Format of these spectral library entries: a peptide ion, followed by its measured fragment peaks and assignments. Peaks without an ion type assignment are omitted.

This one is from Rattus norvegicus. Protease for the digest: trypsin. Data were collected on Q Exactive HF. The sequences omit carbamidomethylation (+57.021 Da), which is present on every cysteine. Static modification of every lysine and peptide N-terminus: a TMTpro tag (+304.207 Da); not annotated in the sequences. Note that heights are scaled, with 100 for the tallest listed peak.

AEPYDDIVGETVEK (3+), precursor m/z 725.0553
```
(136.076,4) "Y immonium"
(157.097,2) "int. VG"
(173.128,3) "int. TV-CO"
(187.071,3) "int. GE"
(201.123,3) "int. TV"
(231.061,1) "int. DD"
(270.108,5) "int. GET-H2O"
(286.140,2) "int. VGE"
(288.119,2) "int. GET"
(305.214,3) "tag ion"
(376.150,5) "int. PYD"
(376.251,5) "b1"
(387.187,1) "int. VGET"
(451.320,19) "y1"
(477.299,2) "a2"
(491.177,15) "int. PYDD"
(505.294,41) "b2"
(562.352,6) "y2-H2O"
(580.362,43) "y2"
(602.347,9) "b3"
(679.431,15) "y3"
(737.414,2) "a4"
(747.401,1) "b4-H2O"
(765.410,9) "b4"
(780.478,11) "y4"
(880.437,11) "b5"
(891.512,1) "y5-H2O"
(909.521,3) "y5"
(948.532,4) "y6-H2O"
(966.542,13) "y6"
(977.452,2) "b6-H2O"
(995.464,100) "b6"
(1047.601,1) "y7-H2O"
(1065.612,3) "y7"
(1080.553,4) "a7"
(1108.548,27) "b7"
(1207.616,7) "b8"
(1264.639,2) "b9"
(1476.720,1) "b11-H2O"
```
How sure: 99%